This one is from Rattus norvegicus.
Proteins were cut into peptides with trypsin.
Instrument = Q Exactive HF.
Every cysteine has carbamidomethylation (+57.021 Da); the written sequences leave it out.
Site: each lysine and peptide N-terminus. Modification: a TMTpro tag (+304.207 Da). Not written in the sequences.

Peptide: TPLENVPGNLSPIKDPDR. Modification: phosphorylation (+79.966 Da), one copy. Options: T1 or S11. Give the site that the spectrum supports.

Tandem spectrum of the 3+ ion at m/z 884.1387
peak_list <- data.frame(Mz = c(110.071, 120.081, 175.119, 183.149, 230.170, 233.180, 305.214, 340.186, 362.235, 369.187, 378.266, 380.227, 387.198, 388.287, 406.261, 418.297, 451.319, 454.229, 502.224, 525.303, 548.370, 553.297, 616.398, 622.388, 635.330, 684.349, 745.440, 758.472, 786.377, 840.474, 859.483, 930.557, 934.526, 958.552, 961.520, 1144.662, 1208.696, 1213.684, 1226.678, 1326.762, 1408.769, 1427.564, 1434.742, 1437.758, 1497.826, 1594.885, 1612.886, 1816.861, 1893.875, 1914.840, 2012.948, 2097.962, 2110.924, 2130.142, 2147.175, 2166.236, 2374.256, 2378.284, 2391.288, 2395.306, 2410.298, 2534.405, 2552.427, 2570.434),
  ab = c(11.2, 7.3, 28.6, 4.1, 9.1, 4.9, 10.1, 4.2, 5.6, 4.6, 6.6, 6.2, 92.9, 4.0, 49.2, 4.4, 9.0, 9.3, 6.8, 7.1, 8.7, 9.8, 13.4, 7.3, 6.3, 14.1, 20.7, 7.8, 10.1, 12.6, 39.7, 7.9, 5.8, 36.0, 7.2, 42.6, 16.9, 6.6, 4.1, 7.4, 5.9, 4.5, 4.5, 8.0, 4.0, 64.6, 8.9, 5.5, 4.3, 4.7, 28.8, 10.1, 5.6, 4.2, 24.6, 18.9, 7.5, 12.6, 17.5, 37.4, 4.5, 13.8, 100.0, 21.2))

The modification sits at S11, so the peptide is TPLENVPGNLS(ph)PIKDPDR. What is seen for b1 at 406.261, b5 at 859.483 and b6 at 958.552 fits S11 and does not fit T1.

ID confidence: 0.99
Explained peaks: y1 175.12, y3 387.20, y4 502.22, y5 934.53, y7 1144.66, b1 406.26, b3 616.40, b4 745.44, b5 859.48, b6 958.55, b9 1226.68, y3-H2O 369.19, y8-H3PO4 1213.68, y9-H3PO4 1326.76, y11-H3PO4 1497.83, y12-H3PO4 1594.89, y17-H3PO4 2147.18, b11-H3PO4 1408.77, b15-H3PO4 2166.24, a1 378.27, a6 930.56, PLE internal 340.19, PLEN internal 454.23, PLENV internal 553.30, PIKD internal 758.47, cleaved tag 305.21